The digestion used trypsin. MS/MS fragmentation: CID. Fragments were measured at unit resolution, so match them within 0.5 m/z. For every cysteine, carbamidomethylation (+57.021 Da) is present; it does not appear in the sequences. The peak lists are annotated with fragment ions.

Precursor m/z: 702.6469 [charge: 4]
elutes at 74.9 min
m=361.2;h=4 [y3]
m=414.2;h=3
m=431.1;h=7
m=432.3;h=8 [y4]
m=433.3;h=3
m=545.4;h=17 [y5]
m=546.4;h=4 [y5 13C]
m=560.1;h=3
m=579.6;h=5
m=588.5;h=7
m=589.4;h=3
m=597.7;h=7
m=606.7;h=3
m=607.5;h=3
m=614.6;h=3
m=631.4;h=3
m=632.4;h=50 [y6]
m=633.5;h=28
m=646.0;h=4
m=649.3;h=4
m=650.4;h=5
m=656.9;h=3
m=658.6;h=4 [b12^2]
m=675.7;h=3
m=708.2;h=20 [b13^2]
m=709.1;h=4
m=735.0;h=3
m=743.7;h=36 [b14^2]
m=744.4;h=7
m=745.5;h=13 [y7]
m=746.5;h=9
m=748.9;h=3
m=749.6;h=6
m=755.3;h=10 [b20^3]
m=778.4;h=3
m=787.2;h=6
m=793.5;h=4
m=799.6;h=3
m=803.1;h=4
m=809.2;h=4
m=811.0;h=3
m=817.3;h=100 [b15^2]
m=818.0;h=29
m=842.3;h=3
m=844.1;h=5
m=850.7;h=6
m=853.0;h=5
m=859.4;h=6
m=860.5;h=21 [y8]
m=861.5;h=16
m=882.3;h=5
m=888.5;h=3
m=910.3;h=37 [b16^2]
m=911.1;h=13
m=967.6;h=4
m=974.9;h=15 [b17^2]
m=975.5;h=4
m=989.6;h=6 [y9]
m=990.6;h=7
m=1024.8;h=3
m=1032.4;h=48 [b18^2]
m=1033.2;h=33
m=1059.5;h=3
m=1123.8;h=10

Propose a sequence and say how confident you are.
SKSPLPLTLQHLVAFWEDISLATIK (prob. 0.99)

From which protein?
E3 ubiquitin-protein ligase MYCBP2 (Mycbp2, Q7TPH6, Mus musculus), residues 3224 to 3248.